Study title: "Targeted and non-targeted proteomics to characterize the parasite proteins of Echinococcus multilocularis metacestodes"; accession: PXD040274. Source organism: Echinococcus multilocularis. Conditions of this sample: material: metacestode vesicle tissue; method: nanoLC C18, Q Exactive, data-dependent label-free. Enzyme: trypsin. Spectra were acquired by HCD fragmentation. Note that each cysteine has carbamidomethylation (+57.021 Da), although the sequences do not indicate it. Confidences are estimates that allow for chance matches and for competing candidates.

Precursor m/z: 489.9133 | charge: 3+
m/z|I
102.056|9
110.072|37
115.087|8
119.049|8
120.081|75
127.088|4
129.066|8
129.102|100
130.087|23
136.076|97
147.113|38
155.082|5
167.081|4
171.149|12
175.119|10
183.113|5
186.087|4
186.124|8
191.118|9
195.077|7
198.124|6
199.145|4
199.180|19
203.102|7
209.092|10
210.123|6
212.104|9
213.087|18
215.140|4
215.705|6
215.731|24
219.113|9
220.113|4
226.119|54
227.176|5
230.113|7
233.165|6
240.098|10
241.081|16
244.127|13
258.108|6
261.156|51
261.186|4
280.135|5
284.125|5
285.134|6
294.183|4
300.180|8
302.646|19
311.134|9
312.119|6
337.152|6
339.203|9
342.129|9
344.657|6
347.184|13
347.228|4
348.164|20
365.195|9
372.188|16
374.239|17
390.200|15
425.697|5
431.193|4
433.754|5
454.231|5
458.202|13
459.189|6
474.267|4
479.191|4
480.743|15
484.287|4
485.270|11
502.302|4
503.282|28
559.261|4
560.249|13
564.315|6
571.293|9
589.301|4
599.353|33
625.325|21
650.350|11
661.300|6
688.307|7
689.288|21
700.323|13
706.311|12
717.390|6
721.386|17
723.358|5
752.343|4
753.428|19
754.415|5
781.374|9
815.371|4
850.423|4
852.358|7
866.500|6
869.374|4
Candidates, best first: {"QVHPDEYPQLNK": "99%"}
Elemental formula: C65H98N18O21
Monoisotopic mass: 1466.7154 Da
Precursor error: +1.8 ppm
Cleavages seen: 7 of 11
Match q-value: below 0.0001
From protein: threonine--tRNA ligase (EmuJ_000375800, A0A068Y0I8)
Position in protein: 182-193
Neutral mass: 1466.718 Da
Residues the ladder does not order: Q1-H3, P4-E6
Peak labels: 147.11 y1, 261.16 y2, 374.24 y3, 502.30 y4, 599.35 y5, 300.18 y5 2+, 365.20 b3, 706.31 b6, 869.37 b7, 661.30 b11 2+, 129.10 y1-H2O, 130.09 y1-NH3, 244.13 y2-NH3, 484.29 y4-H2O, 485.27 y4-NH3, 210.12 b2-H2O, 347.18 b3-H2O, 348.16 b3-NH3, 559.26 b5-H2O, 560.25 b5-NH3, 280.14 b5-H2O 2+, 688.31 b6-H2O, 689.29 b6-NH3, 344.66 b6-H2O 2+, 852.36 b7-NH3, 339.20 int(PQL), 342.13 int(PDE), 479.19 int(HPDE), 102.06 Imm-E, 110.07 Imm-H, 136.08 Imm-Y